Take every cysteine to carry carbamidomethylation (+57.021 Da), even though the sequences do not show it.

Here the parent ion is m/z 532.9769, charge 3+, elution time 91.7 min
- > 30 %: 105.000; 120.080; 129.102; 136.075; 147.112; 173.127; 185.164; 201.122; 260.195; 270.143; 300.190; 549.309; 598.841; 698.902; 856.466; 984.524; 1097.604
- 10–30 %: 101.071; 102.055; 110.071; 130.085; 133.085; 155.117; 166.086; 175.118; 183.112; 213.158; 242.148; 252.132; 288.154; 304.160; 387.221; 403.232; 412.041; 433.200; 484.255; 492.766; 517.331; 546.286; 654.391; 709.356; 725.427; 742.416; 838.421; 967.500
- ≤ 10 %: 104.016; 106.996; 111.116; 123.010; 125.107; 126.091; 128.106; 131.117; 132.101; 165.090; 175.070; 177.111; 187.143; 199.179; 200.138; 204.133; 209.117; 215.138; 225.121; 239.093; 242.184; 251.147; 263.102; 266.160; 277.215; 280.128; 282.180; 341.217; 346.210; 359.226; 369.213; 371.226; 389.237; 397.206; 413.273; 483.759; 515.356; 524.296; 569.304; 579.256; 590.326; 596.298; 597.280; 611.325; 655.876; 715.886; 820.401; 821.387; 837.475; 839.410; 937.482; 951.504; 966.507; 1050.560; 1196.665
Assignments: 147.112 (y1+ +K) | 260.195 (y2+ +I) | 389.237 (y3+ +E) | 517.331 (y4+ +K) | 654.391 (y5+ +H) | 725.427 (y6+ +A) | 856.466 (y7+ +M) | 984.524 (y8+ +Q) | 492.766 (y8++) | 1097.604 (y9+ +I) | 549.309 (y9++) | 1196.665 (y10+ +V) | 598.841 (y10++) | 698.902 (y12++ +SL) | 742.416 (y13++ +S) | 201.122 (b2+ +LS) | 288.154 (b3+ +S) | 129.102 (y1-H2O+) | 130.085 (y1-NH3+) | 242.184 (y2-H2O+) | 371.226 (y3-H2O+) | 966.507 (y8-H2O+) | 967.500 (y8-NH3+) | 483.759 (y8-H2O++) | 484.255 (y8-NH3++) | 590.326 (y10-NH3++) | 183.112 (b2-H2O+) | 270.143 (b3-H2O+) | 173.127 (a2+) | 175.070 (internal SS) | 185.164 (internal LV-CO) | 213.158 (internal LV) | 242.148 (internal IQ) | 266.160 (internal HK) | 282.180 (internal SLV-H2O) | 300.190 (internal SLV) | 341.217 (internal VIQ) | 387.221 (internal SSLV) | 413.273 (internal SLVI) | 101.071 (imm(Q)) | 102.055 (imm(E)) | 110.071 (imm(H))
Candidate peptides:
- LSSLVIQMAHKEIK (prob. 0.99)
Elemental formula: C71H125N19O20S; Calculated monoisotopic mass: 1595.9069 Da; Precursor mass error: +1.2 ppm; Bonds covered: 13 of 13; From protein: A-kinase anchor protein 4 (AKAP4, Q5JQC9); Residues: 224-237

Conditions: The sample was obtained from Homo sapiens. Sample details: material: ejaculated spermatozoa. Digestion was done with trypsin. The fragmentation method was HCD.